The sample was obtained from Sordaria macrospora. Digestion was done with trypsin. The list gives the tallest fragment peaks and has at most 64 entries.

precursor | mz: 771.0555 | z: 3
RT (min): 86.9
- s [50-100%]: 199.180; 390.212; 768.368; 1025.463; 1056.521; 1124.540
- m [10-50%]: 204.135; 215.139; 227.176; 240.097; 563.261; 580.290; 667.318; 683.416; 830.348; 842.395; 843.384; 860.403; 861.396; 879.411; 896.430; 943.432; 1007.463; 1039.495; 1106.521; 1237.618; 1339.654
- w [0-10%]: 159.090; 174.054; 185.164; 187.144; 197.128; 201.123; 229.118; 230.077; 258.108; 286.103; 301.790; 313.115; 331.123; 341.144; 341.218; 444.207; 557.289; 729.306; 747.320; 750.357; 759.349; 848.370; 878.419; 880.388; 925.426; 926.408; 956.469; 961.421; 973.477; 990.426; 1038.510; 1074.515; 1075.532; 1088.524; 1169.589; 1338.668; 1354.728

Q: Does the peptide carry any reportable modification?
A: Yes: oxidation to kynurenine on W17.

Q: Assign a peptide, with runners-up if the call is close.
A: LINDTSDTLTLVEQTSW[Trp->Kynurenin]WGK, 90%

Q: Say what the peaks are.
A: 159.090 immonium W, 187.144 int(TL-CO), 197.128 int(TL-H2O), 199.180 a2, 201.123 int(VE-CO), 204.135 y2, 215.139 int(TL), 227.176 b2, 229.118 int(VE), 230.077 int(ND), 240.097 int(EQ-H2O), 258.108 int(EQ), 313.115 int(NDT-H2O), 331.123 int(NDT), 341.218 b3, 390.212 y3, 444.207 int(INDT), 557.289 b5, 563.261 y4-NH3, 580.290 y4, 667.318 y5, 750.357 y6-H2O, 759.349 b7, 768.368 y6, 842.395 b8-H2O, 843.384 b8-NH3, 860.403 b8, 878.419 y7-H2O, 879.411 y7-NH3, 896.430 y7, 956.469 b9-NH3, 973.477 b9, 1007.463 y8-H2O, 1025.463 y8, 1056.521 b10-H2O, 1074.515 b10, 1106.521 y9-H2O, 1124.540 y9, 1169.589 b11-H2O, 1237.618 y10, 1338.668 y11

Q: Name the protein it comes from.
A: Fruit body lectin homologue (tap1, Q50IV4), residues 9 to 28.

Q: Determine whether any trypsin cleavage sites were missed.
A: No missed cleavages.